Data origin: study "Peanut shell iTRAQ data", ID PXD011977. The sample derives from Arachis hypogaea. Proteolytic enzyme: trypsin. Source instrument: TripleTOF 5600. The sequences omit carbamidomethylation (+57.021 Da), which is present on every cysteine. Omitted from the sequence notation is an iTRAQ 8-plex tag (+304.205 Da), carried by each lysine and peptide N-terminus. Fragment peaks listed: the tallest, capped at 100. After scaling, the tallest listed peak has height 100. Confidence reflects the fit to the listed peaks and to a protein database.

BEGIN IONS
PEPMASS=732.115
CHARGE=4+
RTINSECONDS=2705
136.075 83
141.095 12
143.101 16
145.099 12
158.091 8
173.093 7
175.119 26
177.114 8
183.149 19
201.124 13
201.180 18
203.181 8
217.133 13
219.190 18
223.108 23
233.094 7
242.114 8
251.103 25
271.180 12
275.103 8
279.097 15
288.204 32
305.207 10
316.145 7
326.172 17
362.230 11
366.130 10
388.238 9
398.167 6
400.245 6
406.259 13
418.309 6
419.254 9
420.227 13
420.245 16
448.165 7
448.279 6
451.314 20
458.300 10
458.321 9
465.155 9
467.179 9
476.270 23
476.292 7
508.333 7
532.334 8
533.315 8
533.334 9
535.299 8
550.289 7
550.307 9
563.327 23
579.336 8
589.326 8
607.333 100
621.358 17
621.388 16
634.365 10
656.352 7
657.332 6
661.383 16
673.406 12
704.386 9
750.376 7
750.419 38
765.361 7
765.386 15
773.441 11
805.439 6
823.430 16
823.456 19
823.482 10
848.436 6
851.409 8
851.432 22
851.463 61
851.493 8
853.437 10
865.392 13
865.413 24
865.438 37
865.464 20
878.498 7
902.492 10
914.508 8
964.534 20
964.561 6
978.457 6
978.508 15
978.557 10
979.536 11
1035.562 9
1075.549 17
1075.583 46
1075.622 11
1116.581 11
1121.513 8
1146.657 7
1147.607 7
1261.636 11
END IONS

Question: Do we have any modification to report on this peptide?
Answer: The answer is no.

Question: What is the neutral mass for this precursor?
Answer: 2924.431 Da, from (m/z − 1.00728) × 4.

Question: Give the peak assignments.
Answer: y1 = 175.119 | y2 = 288.204 | y4 = 458.300 | y6 = 750.419 | y7 = 865.438 | y8 = 978.508 | y9 = 1075.583 | y11 = 1261.636 | b1 = 406.259 | b3 = 550.307 | b4 = 607.333 | b5 = 704.386 | b6 = 851.463 | b7 = 964.534 | b8 = 1035.562 | y1-NH3 = 158.091 | y2-NH3 = 271.180 | b4-H2O = 589.326 | a4 = 579.336 | a6 = 823.456 | internal-PID = 326.172 | internal-SYD = 366.130 | internal-TSYD = 467.179 | Y immonium = 136.075

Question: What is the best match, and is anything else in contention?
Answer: TSGGPFIATSYDYDAPIDEYGIIR
How sure: very strong
Likely co-fragmented peptide: GNPTVEVDVTLSDGIFAR/3 at m/z 732.06, with y5 = 563.327 | y7 = 765.386 | b5 = 773.441 | b8 = 1116.581